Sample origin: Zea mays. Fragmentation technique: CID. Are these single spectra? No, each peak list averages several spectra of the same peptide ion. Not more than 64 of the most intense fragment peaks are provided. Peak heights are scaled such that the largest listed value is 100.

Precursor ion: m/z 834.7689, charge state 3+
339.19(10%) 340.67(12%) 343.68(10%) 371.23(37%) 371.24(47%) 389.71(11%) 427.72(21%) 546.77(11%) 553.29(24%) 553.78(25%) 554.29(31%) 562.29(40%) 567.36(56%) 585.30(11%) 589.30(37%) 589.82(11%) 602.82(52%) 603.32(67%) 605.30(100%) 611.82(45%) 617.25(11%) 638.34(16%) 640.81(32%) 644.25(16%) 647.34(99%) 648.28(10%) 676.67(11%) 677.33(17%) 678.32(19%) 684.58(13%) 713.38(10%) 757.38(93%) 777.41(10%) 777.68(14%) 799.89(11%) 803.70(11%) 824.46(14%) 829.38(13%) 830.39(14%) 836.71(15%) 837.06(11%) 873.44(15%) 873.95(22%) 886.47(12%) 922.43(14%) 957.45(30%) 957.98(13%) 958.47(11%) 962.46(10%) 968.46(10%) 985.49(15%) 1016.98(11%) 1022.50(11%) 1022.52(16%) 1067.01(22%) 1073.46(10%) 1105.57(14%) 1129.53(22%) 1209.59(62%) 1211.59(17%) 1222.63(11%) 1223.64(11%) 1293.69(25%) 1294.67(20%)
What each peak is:
- y3+, 371.24
- y5+, 567.36
- y7+, 824.46
- y10+, 1209.59
- y10++, 605.30
- y11++, 640.81
- y16++, 873.44
- b6+, 589.30
- b7++, 343.68
- b8+, 757.38
- b9++, 427.72
- b11+, 1022.52
- b12++, 562.29
- b13+, 1222.63
- b13++, 611.82
- b14+, 1293.69
- b14++, 647.34
- b19++, 968.46
- b20++, 1016.98
- b12-H2O+, 1105.57
- b12-H2O++, 553.29
- b13-H2O++, 602.82
- b14-H2O++, 638.34
- b12-H2O++ M+1, 553.78
- b12-H2O++ M+2, 554.29
- b13-H2O++ M+1, 603.32
- y16++ M+1, 873.95
- b13+ M+1, 1223.64
- b14+ M+1, 1294.67
Proposed peptides:
1. HSGPPLPAPPATVAPQC(cam)EQPVPVR - firm
Chemical formula: C111H176N32O32S | Cleavages seen: 12 of 23 | Residues the ladder does not order: H1-L6, P10-A11, P15-C17, E18-Q19, P22-R24